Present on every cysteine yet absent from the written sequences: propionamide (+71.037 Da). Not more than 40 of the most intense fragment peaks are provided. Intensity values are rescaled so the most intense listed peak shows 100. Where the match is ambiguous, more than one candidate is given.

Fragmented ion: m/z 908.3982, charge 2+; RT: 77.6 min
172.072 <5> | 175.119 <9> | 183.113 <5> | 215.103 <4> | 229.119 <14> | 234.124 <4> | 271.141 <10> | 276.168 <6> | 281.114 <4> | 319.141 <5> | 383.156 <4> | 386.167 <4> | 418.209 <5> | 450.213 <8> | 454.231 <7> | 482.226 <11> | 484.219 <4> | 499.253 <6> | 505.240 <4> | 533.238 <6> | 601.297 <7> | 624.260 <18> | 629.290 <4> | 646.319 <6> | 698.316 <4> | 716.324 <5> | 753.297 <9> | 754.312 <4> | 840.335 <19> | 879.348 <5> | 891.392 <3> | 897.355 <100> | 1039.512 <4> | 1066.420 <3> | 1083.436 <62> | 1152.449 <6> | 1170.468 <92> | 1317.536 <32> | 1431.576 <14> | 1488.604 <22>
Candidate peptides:
* LDVGNFSWGSECCTR | firm, 99%
PTMs: only the fixed ones; Precursor error: +5.6 ppm; Matched intensity: 88%; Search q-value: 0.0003; Source protein: Small ribosomal subunit protein eS8 (RPS8, P62241); Position in protein: 60-74; Taxon: Homo sapiens
Ions assigned: {"172.072": "int(GN)", "175.119": "y1", "215.103": "int(DV)", "229.119": "b2", "271.141": "int(VGN)", "276.168": "y2", "319.141": "int(GNF)", "386.167": "int(DVGN)", "418.209": "int(VGNF)", "450.213": "y3", "482.226": "b5-NH3", "499.253": "b5", "624.260": "y4", "629.290": "b6-NH3", "646.319": "b6", "716.324": "b7-NH3", "753.297": "y5", "840.335": "y6", "879.348": "y7-H2O", "897.355": "y7", "1083.436": "y8", "1152.449": "y9-H2O", "1170.468": "y9", "1317.536": "y10", "1431.576": "y11", "1488.604": "y12"}

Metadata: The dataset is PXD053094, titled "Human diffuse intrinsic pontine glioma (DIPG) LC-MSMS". Material from Homo sapiens was analysed. The digestion used trypsin. The fragmentation method was HCD, and the measurements were made on Q Exactive HF.